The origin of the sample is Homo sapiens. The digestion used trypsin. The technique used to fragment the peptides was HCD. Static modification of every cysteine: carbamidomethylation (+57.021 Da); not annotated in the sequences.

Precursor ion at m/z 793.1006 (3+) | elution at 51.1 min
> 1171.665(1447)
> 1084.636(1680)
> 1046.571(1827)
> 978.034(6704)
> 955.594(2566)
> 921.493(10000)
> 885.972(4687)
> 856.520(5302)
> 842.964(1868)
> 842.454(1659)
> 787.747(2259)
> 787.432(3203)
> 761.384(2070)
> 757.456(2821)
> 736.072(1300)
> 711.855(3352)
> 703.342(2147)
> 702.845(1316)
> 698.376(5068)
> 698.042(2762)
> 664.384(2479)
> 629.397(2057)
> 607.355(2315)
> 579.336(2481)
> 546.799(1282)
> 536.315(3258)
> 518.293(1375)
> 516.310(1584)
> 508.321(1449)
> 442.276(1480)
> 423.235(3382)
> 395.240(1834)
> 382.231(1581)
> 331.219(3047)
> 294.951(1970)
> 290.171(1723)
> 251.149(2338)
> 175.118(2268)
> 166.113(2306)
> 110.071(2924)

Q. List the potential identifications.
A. RTALHLASANGNSEVVQLLLDR [secure, 99%]

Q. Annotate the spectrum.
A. 110.071: imm H; 175.118: y1; 251.149: internal LH; 290.171: b5^2; 382.231: b7^2; 423.235: internal TALH; 442.276: b4; 516.310: y4; 518.293: b10^2; 546.799: b11^2; 579.336: b5; 629.397: y5; 702.845: b14-18^2; 703.342: b14-17^2; 711.855: b14^2; 757.456: y6; 761.384: b15^2; 787.432: parent-17^3; 856.520: y7; 955.594: y8; 1084.636: y9; 1171.665: y10

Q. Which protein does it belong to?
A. POTE ankyrin domain family member B2 (POTEB2, H3BUK9), residues 137 to 158 (other genes whose proteins hold it: 4).

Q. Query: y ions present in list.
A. y1, y4, y5, y6, y7, y8, y9 and y10.

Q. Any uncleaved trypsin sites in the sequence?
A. 1, located after R1.

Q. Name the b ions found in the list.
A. b4, b5, b7, b10, b11, b14 and b15.